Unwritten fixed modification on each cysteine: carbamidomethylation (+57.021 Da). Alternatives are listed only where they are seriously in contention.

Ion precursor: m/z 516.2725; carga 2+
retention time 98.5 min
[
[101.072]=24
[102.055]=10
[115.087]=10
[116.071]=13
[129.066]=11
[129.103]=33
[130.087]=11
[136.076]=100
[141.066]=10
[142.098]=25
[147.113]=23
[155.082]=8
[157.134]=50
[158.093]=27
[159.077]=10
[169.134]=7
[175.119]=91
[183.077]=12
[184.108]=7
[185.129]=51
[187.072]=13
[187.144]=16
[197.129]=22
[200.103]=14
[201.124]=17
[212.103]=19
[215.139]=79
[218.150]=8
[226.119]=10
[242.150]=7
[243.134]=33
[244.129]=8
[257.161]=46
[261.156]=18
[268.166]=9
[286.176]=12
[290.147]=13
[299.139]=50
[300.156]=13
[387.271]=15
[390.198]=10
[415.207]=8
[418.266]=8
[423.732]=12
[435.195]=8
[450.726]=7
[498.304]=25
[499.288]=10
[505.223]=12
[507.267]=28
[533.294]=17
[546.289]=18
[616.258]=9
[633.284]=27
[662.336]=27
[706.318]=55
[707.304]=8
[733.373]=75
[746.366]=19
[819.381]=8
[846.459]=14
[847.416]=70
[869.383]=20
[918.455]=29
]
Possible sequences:
* IATLQEDNK, probability 0.98
PTMs: none | Chemical formula: C43H74N12O17 | Error: +0.9 ppm | Bonds covered: 7 of 8 | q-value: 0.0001 | Neutral mass: 1030.530 Da | Residues the ladder does not order: E6-D7
Peak annotations:
[
[101.072]=24 (Imm-Q)
[102.055]=10 (Imm-E)
[115.087]=10 (?)
[116.071]=13 (?)
[129.066]=11 (?)
[129.103]=33 (y_1-H2O)
[130.087]=11 (y_1-NH3)
[136.076]=100 (?)
[141.066]=10 (?)
[142.098]=25 (?)
[147.113]=23 (y_1)
[155.082]=8 (?)
[157.134]=50 (a_2)
[158.093]=27 (?)
[159.077]=10 (?)
[169.134]=7 (?)
[175.119]=91 (?)
[183.077]=12 (?)
[184.108]=7 (?)
[185.129]=51 (b_2)
[187.072]=13 (?)
[187.144]=16 (?)
[197.129]=22 (?)
[200.103]=14 (?)
[201.124]=17 (?)
[212.103]=19 (?)
[215.139]=79 (?)
[218.150]=8 (?)
[226.119]=10 (?)
[242.150]=7 (?)
[243.134]=33 (?)
[244.129]=8 (y_2-NH3)
[257.161]=46 (?)
[261.156]=18 (y_2)
[268.166]=9 (b_3-H2O)
[286.176]=12 (b_3)
[290.147]=13 (?)
[299.139]=50 (?)
[300.156]=13 (?)
[387.271]=15 (?)
[390.198]=10 (?)
[415.207]=8 (y_7-H2O^2)
[418.266]=8 (?)
[423.732]=12 (?)
[435.195]=8 (?)
[450.726]=7 (y_8-H2O^2)
[498.304]=25 (?)
[499.288]=10 (?)
[505.223]=12 (y_4)
[507.267]=28 (prec-H2O^2)
[533.294]=17 (?)
[546.289]=18 (?)
[616.258]=9 (y_5-NH3)
[633.284]=27 (y_5)
[662.336]=27 (?)
[706.318]=55 (?)
[707.304]=8 (?)
[733.373]=75 (?)
[746.366]=19 (y_6)
[819.381]=8 (?)
[846.459]=14 (?)
[847.416]=70 (y_7)
[869.383]=20 (?)
[918.455]=29 (y_8)
]
Likely also present: YYCGVGADK, charge 2, m/z 516.73; its peaks: y_4 (390.198) | y_6 (546.289) | y_7 (706.318) | y_8 (869.383)

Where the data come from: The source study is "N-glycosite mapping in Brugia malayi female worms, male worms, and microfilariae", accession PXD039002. Origin (species): Brugia malayi. Sample details: material: whole worms; time: adult male; treatment: PNGase F deglycosylation in 18O water; extract: total tryptic peptides (no enrichment). Protease used: trypsin. Tandem mass spectra were obtained on Q Exactive.